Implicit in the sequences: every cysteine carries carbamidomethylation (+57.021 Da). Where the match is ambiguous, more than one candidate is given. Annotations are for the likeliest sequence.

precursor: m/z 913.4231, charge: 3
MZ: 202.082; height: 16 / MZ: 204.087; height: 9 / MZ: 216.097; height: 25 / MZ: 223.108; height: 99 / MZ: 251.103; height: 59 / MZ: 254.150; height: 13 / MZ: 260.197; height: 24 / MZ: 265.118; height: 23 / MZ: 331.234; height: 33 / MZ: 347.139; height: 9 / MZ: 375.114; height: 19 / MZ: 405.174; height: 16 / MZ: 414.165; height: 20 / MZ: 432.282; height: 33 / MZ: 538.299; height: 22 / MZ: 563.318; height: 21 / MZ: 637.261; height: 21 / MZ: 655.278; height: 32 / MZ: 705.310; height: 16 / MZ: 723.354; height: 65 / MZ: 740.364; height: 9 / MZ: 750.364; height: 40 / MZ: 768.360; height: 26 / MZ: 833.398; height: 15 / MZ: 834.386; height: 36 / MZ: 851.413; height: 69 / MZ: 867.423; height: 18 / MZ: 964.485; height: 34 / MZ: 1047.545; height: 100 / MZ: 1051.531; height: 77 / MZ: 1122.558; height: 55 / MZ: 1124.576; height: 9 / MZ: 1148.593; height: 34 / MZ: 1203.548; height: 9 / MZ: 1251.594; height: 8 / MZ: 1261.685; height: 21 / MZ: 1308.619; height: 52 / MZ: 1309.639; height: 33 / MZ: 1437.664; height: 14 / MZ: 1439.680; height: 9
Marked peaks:
260.20 → y2
331.23 → y3
432.28 → y4
563.32 → y5
723.35 → y6
851.41 → y7
964.49 → y8
1051.53 → y9
1122.56 → y10
1251.59 → y11
1308.62 → y12
1437.66 → y13
251.10 → b2
414.17 → b3
833.40 → y7-H2O
834.39 → y7-NH3
655.28 → b6-H2O
768.36 → b7-H2O
867.42 → b8-H2O
223.11 → a2
202.08 → int NS
265.12 → int YT
Candidates, best first:
  SYYTGTIVNSNTEGEASIQCMTAIK (prob. 99%)
PTMs: only the fixed ones; Chemical formula: C115H184N30O43S2; Error: -3.7 ppm; Bonds covered: 14 of 24; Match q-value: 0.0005; From protein: Uncharacterized protein (DPMN_145644, A0A9D4J1D9); Protein positions: 304-328; Species: Dreissena polymorpha
Probably co-isolated: TNMAM[Oxidation]LTPSIPDYTVR [z=2] - b2 216.10, b3 347.14, y4 538.30, y9 1047.55, y10 1148.59, y11 1261.69

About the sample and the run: Species: Dreissena polymorpha. The digest was prepared with trypsin. Note that the instrument was Q Exactive HF.